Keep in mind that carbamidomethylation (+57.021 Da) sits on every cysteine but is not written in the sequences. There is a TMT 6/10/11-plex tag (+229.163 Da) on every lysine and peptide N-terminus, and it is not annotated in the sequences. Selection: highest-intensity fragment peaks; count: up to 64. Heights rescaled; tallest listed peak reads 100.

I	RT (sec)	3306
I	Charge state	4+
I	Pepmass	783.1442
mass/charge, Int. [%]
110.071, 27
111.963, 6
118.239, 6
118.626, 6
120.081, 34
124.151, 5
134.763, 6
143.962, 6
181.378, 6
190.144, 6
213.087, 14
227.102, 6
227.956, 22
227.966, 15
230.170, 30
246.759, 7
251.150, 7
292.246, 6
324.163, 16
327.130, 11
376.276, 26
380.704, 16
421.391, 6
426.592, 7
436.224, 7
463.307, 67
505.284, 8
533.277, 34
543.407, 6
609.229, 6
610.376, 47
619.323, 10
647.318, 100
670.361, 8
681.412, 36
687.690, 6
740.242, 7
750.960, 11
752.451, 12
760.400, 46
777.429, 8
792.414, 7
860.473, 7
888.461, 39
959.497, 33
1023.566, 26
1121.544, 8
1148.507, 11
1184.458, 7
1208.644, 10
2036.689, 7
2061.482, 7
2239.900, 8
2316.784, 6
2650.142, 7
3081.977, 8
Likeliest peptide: SSENLQAPDNANNSHLNAPSSAAFSK
Posterior probability: 90%
Not ruled out: n/a
Chemical formula: C126[13C]8H211N37[15N]2O47
Mass error: -1.7 ppm
Intensity explained: 69%
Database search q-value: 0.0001
Measured neutral mass: 3128.548 Da
Annotated peaks:
Imm-H: 110.071
Imm-F: 120.081
internal PD: 213.087
whole tag: 230.170
internal HL: 251.150
internal PDN: 327.130
y(1): 376.276
y(2): 463.307
a(3): 505.284
b(3): 533.277
y(3): 610.376
a(4): 619.323
b(4): 647.318
y(4): 681.412
y(5): 752.451
b(5): 760.400
b(6): 888.461
b(7): 959.497
y(8): 1023.566
y(20)(2+): 1121.544
y(10): 1208.644

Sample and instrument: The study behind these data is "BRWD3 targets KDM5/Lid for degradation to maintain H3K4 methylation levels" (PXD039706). The sample was taken from Drosophila melanogaster. The enzyme used for digestion was trypsin. Mass spectrometer Orbitrap Fusion, fragmentation HCD.